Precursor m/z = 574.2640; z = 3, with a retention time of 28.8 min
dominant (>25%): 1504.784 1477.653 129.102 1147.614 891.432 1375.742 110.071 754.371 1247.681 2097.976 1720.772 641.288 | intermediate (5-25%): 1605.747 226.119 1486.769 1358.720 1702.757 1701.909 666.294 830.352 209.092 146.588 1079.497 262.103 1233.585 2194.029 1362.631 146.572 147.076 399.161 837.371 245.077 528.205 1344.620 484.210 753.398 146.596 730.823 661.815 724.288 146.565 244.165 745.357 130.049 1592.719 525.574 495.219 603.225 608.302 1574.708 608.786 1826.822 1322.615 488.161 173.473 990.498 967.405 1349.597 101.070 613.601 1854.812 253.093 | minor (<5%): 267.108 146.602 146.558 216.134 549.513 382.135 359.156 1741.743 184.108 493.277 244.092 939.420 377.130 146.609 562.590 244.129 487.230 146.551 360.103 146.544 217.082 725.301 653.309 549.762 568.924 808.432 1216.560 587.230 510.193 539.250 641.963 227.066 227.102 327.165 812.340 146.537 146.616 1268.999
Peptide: DKDEDQVHIIEHDQ (near certain, 99%)
Elemental formula: C71H109N21O29
Calculated mass: 1719.7700 Da
Bonds covered: 13 of 13
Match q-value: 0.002
Protein match: Potassium channel subfamily K member 1 (KCNK1, O00180)
Position in protein: 285-298
Peaks accounted for: 101.070 is Q immonium; 110.071 is H immonium; 130.049 is y1-NH3; 147.076 is y1; 216.134 is a2; 226.119 is b2-H2O; 227.102 is b2-NH3; 244.092 is y2-H2O; 244.129 is b2; 245.077 is y2-NH3; 253.093 is HD internal; 262.103 is y2; 267.108 is EH internal; 359.156 is b3; 360.103 is DED internal; 382.135 is y3-NH3; 399.161 is y3; 484.210 is b8++; 488.161 is DEDQ internal; 493.277 is HIIE internal; 495.219 is IEHD internal; 510.193 is y4-H2O; 528.205 is y4; 603.225 is b5; 608.786 is y10-NH3++; 641.288 is y5; 661.815 is b11++; 730.823 is y12-NH3++; 754.371 is y6; 812.340 is b7-H2O; 830.352 is b7; 891.432 is y7; 939.420 is a8; 967.405 is b8; 990.498 is y8; 1216.560 is y10-NH3; 1233.585 is y10; 1322.615 is b11; 1344.620 is y11-H2O; 1362.631 is y11; 1477.653 is y12; 1574.708 is b13; 1605.747 is y13; 1720.772 is precursor

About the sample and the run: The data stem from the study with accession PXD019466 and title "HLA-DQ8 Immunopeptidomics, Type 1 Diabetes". The sample originates from Homo sapiens. Peptides presented by HLA-DQ8 were immunopurified from one EBV-transformed B lymphoblastoid cell line to identify linear, spliced and modified peptides. The design is a single sample split into HPLC fractions, with no comparison between conditions. Sample details: material: B lymphoblastoid cells (EBV-transformed), HLA-DQ8 immunopurified peptides; extract: anti-HLA-DQ immunoaffinity, acid elution. No protease digestion was performed before the peptides were measured. Tandem mass spectra were obtained on Orbitrap Fusion.